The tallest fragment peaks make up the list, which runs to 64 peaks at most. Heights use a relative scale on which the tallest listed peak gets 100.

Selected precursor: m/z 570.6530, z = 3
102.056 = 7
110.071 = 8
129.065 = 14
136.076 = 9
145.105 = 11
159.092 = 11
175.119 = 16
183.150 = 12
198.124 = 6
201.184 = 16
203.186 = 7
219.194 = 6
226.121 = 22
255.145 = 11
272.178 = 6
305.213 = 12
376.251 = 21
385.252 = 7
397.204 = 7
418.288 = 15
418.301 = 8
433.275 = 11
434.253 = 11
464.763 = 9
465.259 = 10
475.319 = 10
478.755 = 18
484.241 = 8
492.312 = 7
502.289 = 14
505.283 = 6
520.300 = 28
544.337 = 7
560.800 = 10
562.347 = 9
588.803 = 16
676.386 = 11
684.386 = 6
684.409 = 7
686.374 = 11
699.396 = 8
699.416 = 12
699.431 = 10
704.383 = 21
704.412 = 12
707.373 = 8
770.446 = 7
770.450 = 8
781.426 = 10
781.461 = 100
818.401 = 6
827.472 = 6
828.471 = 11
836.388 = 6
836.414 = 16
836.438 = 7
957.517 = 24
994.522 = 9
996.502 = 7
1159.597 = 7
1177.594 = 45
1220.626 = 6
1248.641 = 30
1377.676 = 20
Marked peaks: y1 +R 175.12; y3 +LP 385.25; y6 +LGE 684.41; y7 +P 781.46; b1 +[iTRAQ8plex]-A 376.25; b2 +G 433.28; b3 +S 520.30; b5 +PS 704.38; y2-NH3 255.15; b3-H2O 502.29; b5-H2O 686.37; a3 492.31; Imm-E 102.06; tag ion 305.21
Proposed sequence: [iTRAQ8plex]-AGSPSPQPLGELPR (secure)
Modified residues: an iTRAQ 8-plex tag on the N-terminus; Elemental formula: C68[13C]7H124N21[15N]O23; Calculated monoisotopic mass: 1708.9415 Da; Error: -2.5 ppm; Matched intensity: 33%; Organism: Felis catus

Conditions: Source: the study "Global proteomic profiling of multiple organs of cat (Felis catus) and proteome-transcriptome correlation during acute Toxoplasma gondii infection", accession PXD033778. The sample was prepared from Felis catus. Sample conditions: time: 7 days post-infection. The protein sample was treated with trypsin for digestion. Data acquired on TripleTOF 5600.